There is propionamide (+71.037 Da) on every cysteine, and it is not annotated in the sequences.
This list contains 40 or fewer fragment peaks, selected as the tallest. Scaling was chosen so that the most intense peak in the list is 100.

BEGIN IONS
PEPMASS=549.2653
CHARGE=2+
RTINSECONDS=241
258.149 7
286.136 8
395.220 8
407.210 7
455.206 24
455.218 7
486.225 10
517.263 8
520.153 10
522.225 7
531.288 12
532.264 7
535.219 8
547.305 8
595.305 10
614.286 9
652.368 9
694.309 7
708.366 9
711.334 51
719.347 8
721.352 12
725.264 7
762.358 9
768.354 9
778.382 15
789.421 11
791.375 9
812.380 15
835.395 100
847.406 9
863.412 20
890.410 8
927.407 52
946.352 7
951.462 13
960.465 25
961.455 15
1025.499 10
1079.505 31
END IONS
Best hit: GIDTPQCHR [very strong]
Mods: only the fixed ones; Theoretical neutral mass: 1096.5084 Da; Backbone bonds with an ion: 5 of 8; Protein's organism: Homo sapiens; Observed mass: 1096.516 Da; Order not shown by the fragments: G1-I2, C7-R9
Fragment matches: a(3) at 258.149 | b(3) at 286.136 | y(7)-H2O++ at 455.206 | y(3) at 486.225 | y(4) at 614.286 | y(5)-NH3 at 694.309 | y(5) at 711.334 | y(6) at 812.380 | y(7) at 927.407

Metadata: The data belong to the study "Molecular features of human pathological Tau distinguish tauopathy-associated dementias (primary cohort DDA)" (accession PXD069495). The sample is from Homo sapiens. Sample conditions: material: cerebral cortex; clinical group: chronic traumatic encephalopathy; extract: sarkosyl-insoluble fraction. The peptides come from proteins digested with trypsin. These spectra were measured on timsTOF Pro.